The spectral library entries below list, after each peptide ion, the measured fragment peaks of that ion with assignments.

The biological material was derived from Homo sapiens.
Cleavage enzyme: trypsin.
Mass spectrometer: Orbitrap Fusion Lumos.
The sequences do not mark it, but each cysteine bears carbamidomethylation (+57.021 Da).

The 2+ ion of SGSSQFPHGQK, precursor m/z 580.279
{101.071, 13} Imm-Q
{110.071, 11} Imm-H
{117.065, 9} a2
{120.080, 6} Imm-F
{129.102, 25} y1-H2O
{130.085, 11} y1-NH3
{130.097, 20}
{145.061, 35} b2
{147.113, 31} y1
{157.060, 9}
{169.060, 6}
{186.088, 13} internal-GQ
{204.097, 6} a3
{214.083, 18} b3-H2O
{216.098, 17} internal-SQ
{232.093, 22} b3
{234.144, 6}
{235.118, 6} internal-PH
{251.150, 6}
{258.146, 5} y2-NH3
{283.102, 7}
{285.119, 7} internal-SSQ-H2O
{301.112, 14} b4-H2O
{303.129, 7} internal-SSQ
{318.139, 5}
{332.192, 44} y3
{336.152, 6}
{357.068, 8}
{358.069, 8}
{411.162, 5}
{412.209, 6}
{412.706, 6} y7-NH3^2+
{420.198, 9} internal-PHGQ
{429.174, 9} b5-H2O
{447.186, 9} b5
{464.736, 15} y8^2+
{469.251, 26} y4
{469.743, 12}
{479.233, 6}
{490.246, 5}
{490.732, 7}
{499.245, 9} y9-H2O^2+
{508.250, 22} y9^2+
{526.287, 18}
{536.761, 11} y10^2+
{548.293, 12}
{549.287, 7}
{556.279, 6}
{562.272, 9}
{566.304, 100} y5
{567.315, 19}
{571.292, 14}
{571.768, 15} precursor-NH3^2+
{576.238, 5} b6-H2O
{594.253, 7} b6
{695.349, 8}
{713.371, 55} y6
{823.419, 6}
{824.406, 16} y7-NH3
{828.355, 6} b8
{841.430, 13} y7
{928.464, 20} y8
{1013.451, 9} b10
{1015.495, 11} y9
Posterior probability: 0.99